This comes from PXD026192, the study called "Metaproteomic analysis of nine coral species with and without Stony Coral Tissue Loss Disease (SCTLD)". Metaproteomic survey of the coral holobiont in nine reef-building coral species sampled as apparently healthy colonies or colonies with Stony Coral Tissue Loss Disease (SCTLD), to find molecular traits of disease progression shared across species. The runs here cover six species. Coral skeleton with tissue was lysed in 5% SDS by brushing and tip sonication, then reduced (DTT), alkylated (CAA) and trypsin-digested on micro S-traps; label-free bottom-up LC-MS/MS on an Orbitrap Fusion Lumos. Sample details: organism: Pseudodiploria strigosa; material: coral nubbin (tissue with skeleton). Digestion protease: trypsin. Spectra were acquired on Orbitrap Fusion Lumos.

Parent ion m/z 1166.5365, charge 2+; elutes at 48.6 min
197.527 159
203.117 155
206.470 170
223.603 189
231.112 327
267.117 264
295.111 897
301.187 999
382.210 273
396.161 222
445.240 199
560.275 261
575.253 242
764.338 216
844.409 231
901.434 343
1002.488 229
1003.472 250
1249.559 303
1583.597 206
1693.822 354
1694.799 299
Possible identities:
* M[Oxidation]FTDQPGVQFYTGNGLDGSPGK	0.90
Molecular formula: C102H150N26O35S; Calculated monoisotopic mass: 2331.0478 Da; Error: +4.6 ppm; Matched intensity: 68%; Measured neutral mass: 2331.058 Da; Cleavage: one end was not made by the enzyme
Explained peaks: 231.11 b_2-CH4SO, 267.12 a_2, 295.11 b_2, 301.19 y_3, 382.21 int. QPGV, 396.16 b_3, 445.24 y_5, 560.28 y_6, 844.41 y_9, 901.43 y_10, 1002.49 y_11, 1693.82 y_17